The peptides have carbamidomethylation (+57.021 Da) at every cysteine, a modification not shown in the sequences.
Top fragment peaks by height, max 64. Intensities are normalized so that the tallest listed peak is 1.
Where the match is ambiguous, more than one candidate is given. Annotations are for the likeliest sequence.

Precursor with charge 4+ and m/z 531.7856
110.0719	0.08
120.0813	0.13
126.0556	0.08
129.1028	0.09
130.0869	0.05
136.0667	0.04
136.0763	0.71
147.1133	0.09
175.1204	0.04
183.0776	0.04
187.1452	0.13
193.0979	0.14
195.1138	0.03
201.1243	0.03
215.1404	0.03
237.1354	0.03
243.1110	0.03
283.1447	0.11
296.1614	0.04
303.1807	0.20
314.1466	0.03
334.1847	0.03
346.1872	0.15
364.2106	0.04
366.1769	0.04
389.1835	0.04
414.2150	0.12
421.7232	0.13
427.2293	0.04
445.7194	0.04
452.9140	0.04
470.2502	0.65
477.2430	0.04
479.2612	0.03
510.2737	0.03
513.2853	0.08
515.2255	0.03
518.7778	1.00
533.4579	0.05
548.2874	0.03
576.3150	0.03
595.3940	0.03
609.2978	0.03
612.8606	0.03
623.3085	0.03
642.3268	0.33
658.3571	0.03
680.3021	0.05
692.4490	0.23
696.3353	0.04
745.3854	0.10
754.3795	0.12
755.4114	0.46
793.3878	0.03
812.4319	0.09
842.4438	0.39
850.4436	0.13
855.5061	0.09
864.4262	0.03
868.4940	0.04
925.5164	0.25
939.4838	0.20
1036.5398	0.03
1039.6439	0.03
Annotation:
147.1133 y1
658.3571 y6
745.3854 y7
842.4438 y8
421.7232 y8^2
939.4838 y9
470.2502 y9^2
1036.5398 y10
518.7778 y10^2
346.1872 y10^3
414.2150 b3
513.2853 b4
642.3268 b5
755.4114 b6
868.4940 b7
925.5164 b8
129.1028 y1-H2O
130.0869 y1-NH3
195.1138 internal PP
237.1354 internal HV
366.1769 internal HVE
479.2612 internal IHVE
110.0719 immonium H
136.0763 immonium Y
Matches:
- YIHVELIGYPPPSSSSHIK (prob. 99%)
Mods: none | Mass error: +3.8 ppm | Explained intensity: 67% | Protein: E3 ubiquitin-protein ligase HERC2 (HERC2, O95714)

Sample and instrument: Sample: Homo sapiens. Enzyme used for proteolysis: trypsin. Fragmented by HCD.